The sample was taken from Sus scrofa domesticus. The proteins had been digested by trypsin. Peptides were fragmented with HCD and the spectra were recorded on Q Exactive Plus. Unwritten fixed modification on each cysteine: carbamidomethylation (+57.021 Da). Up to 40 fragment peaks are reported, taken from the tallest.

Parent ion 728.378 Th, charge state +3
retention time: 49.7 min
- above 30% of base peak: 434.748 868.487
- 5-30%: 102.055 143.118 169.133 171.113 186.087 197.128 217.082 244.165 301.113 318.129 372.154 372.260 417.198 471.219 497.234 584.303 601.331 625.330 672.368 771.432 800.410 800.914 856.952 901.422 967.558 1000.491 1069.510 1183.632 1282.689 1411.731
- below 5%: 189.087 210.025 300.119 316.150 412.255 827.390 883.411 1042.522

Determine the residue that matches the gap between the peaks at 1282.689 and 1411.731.
Gap: 129.042 | Match: glutamate (E) | Residue mass: 129.043

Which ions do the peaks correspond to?
102.06 (imm(E)); 143.12 (a2); 169.13 (int(VP-CO)); 171.11 (b2); 186.09 (int(GQ)); 189.09 (int(ST)); 197.13 (int(VP)); 217.08 (int(SE)); 244.17 (y2); 300.12 (int(STE-H2O)); 301.11 (int(DGQ)); 316.15 (int(EVS)); 318.13 (int(STE)); 372.15 (int(ADGQ)); 372.26 (y3); 417.20 (int(STEV)); 434.75 (y8²⁺); 471.22 (b5); 497.23 (int(PVAND)); 584.30 (b6); 601.33 (y5); 625.33 (int(PVANDK)); 672.37 (y6); 771.43 (y7); 800.41 (y15²⁺); 800.91 (y15²⁺ iso1); 856.95 (y16²⁺); 868.49 (y8); 883.41 (b9-H2O); 901.42 (b9); 967.56 (y9); 1000.49 (b10); 1042.52 (y20²⁺); 1069.51 (b11-H2O); 1183.63 (y11); 1282.69 (y12); 1411.73 (y13)

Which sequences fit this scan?
VADGQISTEVSEVPVANDKPK
Estimated probability: 0.99

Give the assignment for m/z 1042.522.
Ion y20²⁺ is the peak at m/z 1042.522: the last 20 residues (ADGQISTEVSEVPVANDKPK), charge 2+.

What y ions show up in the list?
y2, y3, y5, y6, y7, y8, y9, y11, y12, y13, y15, y16 and y20.

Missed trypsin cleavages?
Missed cleavages: none.